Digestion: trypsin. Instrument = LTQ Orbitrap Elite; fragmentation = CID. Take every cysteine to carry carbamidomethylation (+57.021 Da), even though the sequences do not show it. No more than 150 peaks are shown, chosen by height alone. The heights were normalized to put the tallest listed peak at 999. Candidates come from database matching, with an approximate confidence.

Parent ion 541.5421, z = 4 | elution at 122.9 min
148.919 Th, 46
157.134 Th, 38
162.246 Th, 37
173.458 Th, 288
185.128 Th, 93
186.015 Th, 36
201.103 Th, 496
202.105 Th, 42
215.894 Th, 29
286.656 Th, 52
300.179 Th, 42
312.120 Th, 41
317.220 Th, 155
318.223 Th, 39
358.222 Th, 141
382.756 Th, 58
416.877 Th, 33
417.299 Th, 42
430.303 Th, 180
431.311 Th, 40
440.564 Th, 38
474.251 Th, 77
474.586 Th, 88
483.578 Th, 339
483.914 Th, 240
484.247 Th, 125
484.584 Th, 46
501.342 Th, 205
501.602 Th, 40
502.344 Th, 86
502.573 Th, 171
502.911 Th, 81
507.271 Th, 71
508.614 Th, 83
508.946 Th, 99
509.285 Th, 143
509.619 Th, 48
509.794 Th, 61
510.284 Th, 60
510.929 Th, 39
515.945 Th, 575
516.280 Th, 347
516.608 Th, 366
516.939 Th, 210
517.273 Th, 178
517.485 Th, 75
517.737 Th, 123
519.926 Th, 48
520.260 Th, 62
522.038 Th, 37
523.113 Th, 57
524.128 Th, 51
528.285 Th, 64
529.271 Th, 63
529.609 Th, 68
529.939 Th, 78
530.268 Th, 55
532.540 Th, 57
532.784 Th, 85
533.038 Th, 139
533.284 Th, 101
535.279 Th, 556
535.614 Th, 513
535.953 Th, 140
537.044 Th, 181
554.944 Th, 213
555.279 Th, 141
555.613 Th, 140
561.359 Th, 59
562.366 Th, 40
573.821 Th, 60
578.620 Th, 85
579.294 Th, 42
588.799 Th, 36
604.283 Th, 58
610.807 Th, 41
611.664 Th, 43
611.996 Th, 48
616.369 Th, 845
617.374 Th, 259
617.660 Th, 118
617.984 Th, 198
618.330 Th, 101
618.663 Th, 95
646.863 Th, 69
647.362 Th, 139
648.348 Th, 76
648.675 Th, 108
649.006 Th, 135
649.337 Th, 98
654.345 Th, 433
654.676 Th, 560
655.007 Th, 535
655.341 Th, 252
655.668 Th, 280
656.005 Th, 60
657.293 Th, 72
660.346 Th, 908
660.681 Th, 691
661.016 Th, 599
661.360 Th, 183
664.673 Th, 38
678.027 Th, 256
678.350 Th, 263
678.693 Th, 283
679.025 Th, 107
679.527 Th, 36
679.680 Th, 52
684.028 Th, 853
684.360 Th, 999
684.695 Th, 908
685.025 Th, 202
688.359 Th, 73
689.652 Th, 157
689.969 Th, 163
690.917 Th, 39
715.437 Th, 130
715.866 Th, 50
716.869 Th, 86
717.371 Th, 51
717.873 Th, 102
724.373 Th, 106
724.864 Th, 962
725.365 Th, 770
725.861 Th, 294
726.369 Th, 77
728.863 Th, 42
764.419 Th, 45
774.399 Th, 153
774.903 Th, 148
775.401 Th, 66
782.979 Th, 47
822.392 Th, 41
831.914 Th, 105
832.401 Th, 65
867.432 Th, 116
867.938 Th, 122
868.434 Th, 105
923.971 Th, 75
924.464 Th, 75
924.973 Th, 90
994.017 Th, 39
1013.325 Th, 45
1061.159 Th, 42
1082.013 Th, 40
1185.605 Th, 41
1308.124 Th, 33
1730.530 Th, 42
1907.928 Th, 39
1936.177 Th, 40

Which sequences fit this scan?
IAQWHSLKPEEEVDALLGK
Estimated confidence: 0.99

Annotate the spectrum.
157.134 = a2; 185.128 = b2; 317.220 = y3; 318.223 = y3 13C; 358.222 = y7^2+; 430.303 = y4; 440.564 = b11^3+; 483.578 = b12^3+; 483.914 = b12^3+ 13C; 484.247 = b12^3+ 13C2; 484.584 = b12^3+ 13C3; 501.342 = y5; 502.344 = y5 13C; 537.044 = prec-H2O^4+; 554.944 = b14^3+; 555.279 = b14^3+ 13C; 555.613 = b14^3+ 13C2; 578.620 = b15^3+; 616.369 = y6; 617.374 = y6 13C; 617.660 = y16^3+; 660.346 = b11^2+; 684.028 = y18^3+; 684.360 = y18^3+ 13C; 684.695 = y18^3+ 13C2; 685.025 = y18^3+ 13C3; 715.437 = y7; 724.864 = b12^2+; 725.365 = b12^2+ 13C; 725.861 = b12^2+ 13C2; 726.369 = b12^2+ 13C3; 764.419 = y14^2+; 774.399 = b13^2+; 774.903 = b13^2+ 13C; 775.401 = b13^2+ 13C2; 831.914 = b14^2+; 867.432 = b15^2+; 867.938 = b15^2+ 13C; 868.434 = b15^2+ 13C2; 923.971 = b16^2+

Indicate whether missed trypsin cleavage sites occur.
Missed cleavages: none.